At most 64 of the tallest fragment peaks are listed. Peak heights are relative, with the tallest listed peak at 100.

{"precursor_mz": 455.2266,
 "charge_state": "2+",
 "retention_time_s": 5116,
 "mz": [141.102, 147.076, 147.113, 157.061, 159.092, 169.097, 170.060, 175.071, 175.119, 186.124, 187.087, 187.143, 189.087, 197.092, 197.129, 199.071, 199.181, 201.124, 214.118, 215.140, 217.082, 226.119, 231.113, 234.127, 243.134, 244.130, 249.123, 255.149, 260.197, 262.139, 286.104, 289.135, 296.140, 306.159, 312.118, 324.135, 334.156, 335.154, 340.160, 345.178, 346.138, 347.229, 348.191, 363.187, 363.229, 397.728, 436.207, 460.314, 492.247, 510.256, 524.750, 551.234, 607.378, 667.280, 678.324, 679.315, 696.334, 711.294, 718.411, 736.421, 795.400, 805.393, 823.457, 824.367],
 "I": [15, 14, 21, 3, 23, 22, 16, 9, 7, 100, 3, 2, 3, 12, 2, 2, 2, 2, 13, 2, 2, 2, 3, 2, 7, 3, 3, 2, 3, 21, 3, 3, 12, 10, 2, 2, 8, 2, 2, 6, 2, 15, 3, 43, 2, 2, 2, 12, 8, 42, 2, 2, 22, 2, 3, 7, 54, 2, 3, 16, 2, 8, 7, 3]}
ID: NVWFTDK (0.99)
Molecular formula: C43H60N10O12
Mass error: -0.6 ppm
Intensity explained: 60%
Neutral mass: 908.439 Da
Order taken from the database: none
Peak identities:
147.11  y_1
262.14  y_2
363.19  y_3
510.26  y_4
696.33  y_5
795.40  y_6
214.12  b_2
244.13  y_2-H2O
345.18  y_3-H2O
492.25  y_4-H2O
678.32  y_5-H2O
340.16  y_5-NH3^2+
197.09  b_2-NH3
186.12  a_2
189.09  internal-TD-CO
199.07  internal-TD-H2O
217.08  internal-TD
231.11  internal-FT-H2O
249.12  internal-FT
306.16  internal-WF-CO
334.16  internal-WF
159.09  immonium W
Probable second peptide in the scan: SSEFLSLK (2+), giving b_2 175.07, y_2 260.20, y_3 347.23, y_4 460.31, y_5 607.38, y_6 736.42, y_7 823.46

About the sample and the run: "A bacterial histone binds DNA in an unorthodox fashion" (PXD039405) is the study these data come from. Sample conditions: organism: Bdellovibrio bacteriovorus; material: cells; extract: whole cell extract; method: Q Exactive, HCD, 120 min gradient. Peptides were produced with trypsin as the protease. MS2 fragmentation method: HCD.